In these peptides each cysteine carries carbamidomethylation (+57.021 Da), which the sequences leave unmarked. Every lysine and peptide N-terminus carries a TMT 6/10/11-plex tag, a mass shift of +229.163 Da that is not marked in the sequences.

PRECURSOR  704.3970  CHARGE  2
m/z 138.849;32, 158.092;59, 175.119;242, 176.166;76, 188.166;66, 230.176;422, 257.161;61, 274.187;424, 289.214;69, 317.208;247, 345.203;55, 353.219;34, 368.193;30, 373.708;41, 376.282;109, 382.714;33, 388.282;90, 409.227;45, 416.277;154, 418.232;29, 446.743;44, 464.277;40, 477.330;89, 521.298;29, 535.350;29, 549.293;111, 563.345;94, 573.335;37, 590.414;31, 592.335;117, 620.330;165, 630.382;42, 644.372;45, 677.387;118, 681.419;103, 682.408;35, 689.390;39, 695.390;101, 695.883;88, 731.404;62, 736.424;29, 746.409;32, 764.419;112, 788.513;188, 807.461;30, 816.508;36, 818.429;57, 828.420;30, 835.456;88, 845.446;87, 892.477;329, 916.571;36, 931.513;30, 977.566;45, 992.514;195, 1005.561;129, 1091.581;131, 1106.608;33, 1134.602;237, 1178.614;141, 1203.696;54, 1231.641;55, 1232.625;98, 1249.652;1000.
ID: SVFNSAGLEVR (99%)
Mods: only the fixed ones
Formula: C59[13C]4H103N16[15N]O19
Calculated mass: 1406.7721 Da
Error: +5.2 ppm
Matched intensity: 49%
Bonds covered: 10 of 10
Protein match: Aspartate aminotransferase (aspC, P00509)
Taxon: Escherichia coli
Precursor neutral mass: 1406.779 Da
Stretches of unproven order: none
Marked peaks:
y1-NH3 158.092
y1 175.119
y2-NH3 257.161
y2 274.187
b1 317.208
a2 388.282
b2 416.277
a3 535.350
b3 563.345
y5 573.335
y6 644.372
b4 677.387
prec-H2O^2 695.390
prec-NH3^2 695.883
y7 731.404
a5 736.424
b5-H2O 746.409
b5 764.419
a6 807.461
b6-NH3 818.429
y8-NH3 828.420
b6 835.456
y8 845.446
b7 892.477
a8 977.566
y9 992.514
b8 1005.561
y10 1091.581
a9 1106.608
b9 1134.602

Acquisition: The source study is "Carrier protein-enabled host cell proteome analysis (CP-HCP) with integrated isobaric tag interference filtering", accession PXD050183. The analysed material came from Escherichia coli. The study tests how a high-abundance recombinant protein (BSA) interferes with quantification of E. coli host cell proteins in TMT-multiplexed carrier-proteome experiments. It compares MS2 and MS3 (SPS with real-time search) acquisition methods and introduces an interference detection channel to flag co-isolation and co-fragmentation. The sample: strain: DH5-alpha; material: cell lysate digest; medium: LB broth. Proteolysis was carried out with trypsin. Spectra from Orbitrap Fusion, fragmentation method HCD.